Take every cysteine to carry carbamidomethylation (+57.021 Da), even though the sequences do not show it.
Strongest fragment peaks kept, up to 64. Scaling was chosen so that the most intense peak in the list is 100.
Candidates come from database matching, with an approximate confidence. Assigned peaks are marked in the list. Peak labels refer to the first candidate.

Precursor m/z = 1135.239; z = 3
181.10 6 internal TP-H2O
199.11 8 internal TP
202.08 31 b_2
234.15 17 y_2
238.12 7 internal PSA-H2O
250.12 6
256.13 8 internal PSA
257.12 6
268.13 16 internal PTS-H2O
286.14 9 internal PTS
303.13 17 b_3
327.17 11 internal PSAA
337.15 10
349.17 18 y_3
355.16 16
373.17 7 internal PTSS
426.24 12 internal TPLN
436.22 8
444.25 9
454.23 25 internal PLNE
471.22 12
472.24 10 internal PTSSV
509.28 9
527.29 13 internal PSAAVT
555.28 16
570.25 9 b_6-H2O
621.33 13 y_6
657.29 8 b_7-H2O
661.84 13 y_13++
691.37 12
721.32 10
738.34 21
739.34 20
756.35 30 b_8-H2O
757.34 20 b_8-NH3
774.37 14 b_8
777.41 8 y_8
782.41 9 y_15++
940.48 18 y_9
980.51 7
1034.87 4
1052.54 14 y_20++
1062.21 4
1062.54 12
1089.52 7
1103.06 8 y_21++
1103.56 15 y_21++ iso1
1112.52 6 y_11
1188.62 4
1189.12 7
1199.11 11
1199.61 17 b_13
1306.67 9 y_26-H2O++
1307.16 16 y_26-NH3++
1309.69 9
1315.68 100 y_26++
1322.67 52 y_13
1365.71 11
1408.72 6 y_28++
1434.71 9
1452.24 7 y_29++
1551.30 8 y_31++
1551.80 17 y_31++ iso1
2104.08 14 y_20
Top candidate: SNTPTSSVPSAAVTPLNESLQPLGDYGVGSKN(deam)SK
Certainty: 0.90
Molecular formula: C145H235N39O55
Theoretical neutral mass: 3402.6791 Da
Intensity explained: 73%
Source protein: C-Jun-amino-terminal kinase-interacting protein 3 (MAPK8IP3, Q9UPT6)
Taxon: Homo sapiens
Neutral mass: 3402.695 Da
Residues whose order the peaks leave open: S1-N2, P4-T5, S7-V8, P9-V13, P15-S19, L20-Q21, P22-L23, G24-D25, G27-V28, G29-K31, S33-K34

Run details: This one is from Homo sapiens. Protease for the digest: trypsin. Fragmentation = HCD.